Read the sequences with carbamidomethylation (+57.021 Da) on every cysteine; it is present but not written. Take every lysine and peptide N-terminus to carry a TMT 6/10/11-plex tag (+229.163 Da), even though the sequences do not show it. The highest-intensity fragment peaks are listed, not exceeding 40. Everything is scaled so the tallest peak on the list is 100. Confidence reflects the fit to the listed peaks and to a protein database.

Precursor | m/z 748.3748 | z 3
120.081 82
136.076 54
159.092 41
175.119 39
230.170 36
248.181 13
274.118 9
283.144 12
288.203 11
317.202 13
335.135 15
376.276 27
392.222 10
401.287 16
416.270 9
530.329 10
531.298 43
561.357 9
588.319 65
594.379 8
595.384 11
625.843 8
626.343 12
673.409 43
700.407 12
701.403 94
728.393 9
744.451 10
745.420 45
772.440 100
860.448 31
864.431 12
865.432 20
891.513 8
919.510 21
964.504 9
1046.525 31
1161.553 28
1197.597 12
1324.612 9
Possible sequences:
- SVN[Deamidated]GLAFYDWDNTELIR 0.99
Modified residues: deamidation on N3; Calculated monoisotopic mass: 2242.1109 Da; Precursor mass error: -3.7 ppm; Intensity explained: 81%; Cleavages seen: 15 of 16; From protein: Coatomer subunit beta' (COPB2, P35606); Position in protein: 443-459; Taxon: Homo sapiens; Neutral mass: 2242.103 Da
Identified fragments: 772.440 -> b6, 701.403 -> b5, 120.081 -> immonium F, 588.319 -> b4, 136.076 -> immonium Y, 745.420 -> y6, 673.409 -> a5, 531.298 -> b3, 159.092 -> immonium W, 175.119 -> y1, 230.170 -> cleaved tag, 860.448 -> y7, 1046.525 -> y8, 1161.553 -> y9, 919.510 -> b7, 401.287 -> y3, 317.202 -> b1, 1197.597 -> b9, 288.203 -> y2, 530.329 -> y4, 1324.612 -> y10, 416.270 -> b2, 728.393 -> y6-NH3, 891.513 -> a7

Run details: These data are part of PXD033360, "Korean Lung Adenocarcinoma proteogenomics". The analysed material came from Homo sapiens. Sample conditions: material: lung tissue; clinical group: never-smoker lung adenocarcinoma without EGFR or ALK alteration; extract: tryptic peptides, high-pH reversed-phase fraction, global proteome; fraction: 10. The proteins underwent trypsin digestion. Acquisition details: instrument Q Exactive, fragmentation HCD.